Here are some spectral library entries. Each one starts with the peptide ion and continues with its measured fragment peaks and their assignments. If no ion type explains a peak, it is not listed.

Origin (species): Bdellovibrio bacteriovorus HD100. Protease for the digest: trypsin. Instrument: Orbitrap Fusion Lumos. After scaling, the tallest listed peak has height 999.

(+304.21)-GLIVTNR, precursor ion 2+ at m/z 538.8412
272.135 <260> y2-NH3
289.162 <108> y2
305.215 <245> intact tag
362.236 <354> b1
373.182 <168> y3-NH3
390.208 <147> y3
447.325 <125> a2
472.251 <94> y4-NH3
475.319 <776> b2
489.277 <117> y4
529.833 <140> parent-H2O^2+
530.325 <236> parent-NH3^2+
588.403 <999> b3
602.361 <166> y5
687.471 <561> b4
715.446 <61> y6
770.510 <61> b5-H2O
788.521 <127> b5
Probability correct: 99%